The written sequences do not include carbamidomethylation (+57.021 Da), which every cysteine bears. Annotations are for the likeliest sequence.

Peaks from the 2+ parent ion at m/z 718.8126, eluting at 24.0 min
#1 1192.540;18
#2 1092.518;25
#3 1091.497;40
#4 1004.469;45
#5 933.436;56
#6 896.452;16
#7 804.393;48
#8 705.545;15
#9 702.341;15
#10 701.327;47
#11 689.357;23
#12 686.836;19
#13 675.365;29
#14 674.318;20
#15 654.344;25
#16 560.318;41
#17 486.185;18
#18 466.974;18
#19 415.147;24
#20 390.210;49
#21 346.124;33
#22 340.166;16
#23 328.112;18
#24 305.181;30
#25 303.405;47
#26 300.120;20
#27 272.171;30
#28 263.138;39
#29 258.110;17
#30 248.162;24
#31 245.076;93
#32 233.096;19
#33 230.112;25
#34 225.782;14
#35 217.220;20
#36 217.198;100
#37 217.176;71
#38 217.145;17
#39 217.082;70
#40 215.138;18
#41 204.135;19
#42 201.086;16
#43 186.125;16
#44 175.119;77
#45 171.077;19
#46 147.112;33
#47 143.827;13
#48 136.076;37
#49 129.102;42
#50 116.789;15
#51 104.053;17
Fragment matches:
y(1): 175.119
y(3): 390.210
y(5): 560.318
y(6): 689.357
y(7): 804.393
y(8): 933.436
y(9): 1004.469
y(10): 1091.497
y(11): 1192.540
b(2): 245.076
b(3): 346.124
b(3)-H2O: 328.112
b(4)-H2O: 415.147
b(5)-H2O: 486.185
a(2): 217.082
int AE: 201.086
What it could be:
* DETSAEDEGISQR (prob. 0.99)
Mods: none
Elemental formula: C55H89N17O28
Monoisotopic mass: 1435.6063 Da
Error: +3.0 ppm
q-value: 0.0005
From protein: Chloride intracellular channel protein 1 (Clic1, Q9Z1Q5)
Organism: Mus musculus
Neutral mass: 1435.611 Da
Peptide ends: one end was not made by the enzyme
Residues whose order the peaks leave open: D1-E2, G9-I10, S11-Q12

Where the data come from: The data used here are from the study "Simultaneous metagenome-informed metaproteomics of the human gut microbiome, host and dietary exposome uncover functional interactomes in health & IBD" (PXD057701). Species in the dataset: Homo sapiens and Mus musculus. Protease used: trypsin. Acquired with HCD fragmentation.